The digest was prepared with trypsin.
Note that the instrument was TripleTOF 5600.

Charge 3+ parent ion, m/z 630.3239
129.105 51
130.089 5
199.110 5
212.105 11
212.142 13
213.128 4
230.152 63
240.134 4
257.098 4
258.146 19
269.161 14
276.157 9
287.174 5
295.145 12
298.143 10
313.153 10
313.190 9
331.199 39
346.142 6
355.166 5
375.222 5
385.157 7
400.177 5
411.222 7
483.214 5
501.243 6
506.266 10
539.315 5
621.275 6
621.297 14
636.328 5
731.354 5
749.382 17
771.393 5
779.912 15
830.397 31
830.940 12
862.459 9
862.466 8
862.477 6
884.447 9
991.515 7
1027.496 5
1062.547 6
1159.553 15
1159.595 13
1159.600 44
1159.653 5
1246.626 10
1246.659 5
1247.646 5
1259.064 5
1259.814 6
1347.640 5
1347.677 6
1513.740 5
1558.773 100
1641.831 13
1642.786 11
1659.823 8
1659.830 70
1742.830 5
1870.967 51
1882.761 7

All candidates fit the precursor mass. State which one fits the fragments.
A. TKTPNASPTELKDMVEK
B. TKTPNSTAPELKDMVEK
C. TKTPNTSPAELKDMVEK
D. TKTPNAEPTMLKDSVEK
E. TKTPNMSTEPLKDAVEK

Final answer: C, TKTPNTSPAELKDMVEK.

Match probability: 99%
Labelled peaks: b2-H2O at 212.142, b2 at 230.152, y2-H2O at 258.146, y2 at 276.157, b3-H2O at 313.190, b3 at 331.199, internal DMV at 346.142, y3 at 375.222, b4-NH3 at 411.222, y4 at 506.266, internal PAELK at 539.315, y5 at 621.297, y13 2+ at 731.354, y6 at 749.382, y14-NH3 2+ at 771.393, y7 at 862.466, y8 at 991.515, b10 at 1027.496, y9 at 1062.547, y10 at 1159.600, y11 at 1246.626, y12 at 1347.677, y14 at 1558.773, y15-H2O at 1641.831, y15-NH3 at 1642.786, y15 at 1659.823, b16 at 1742.830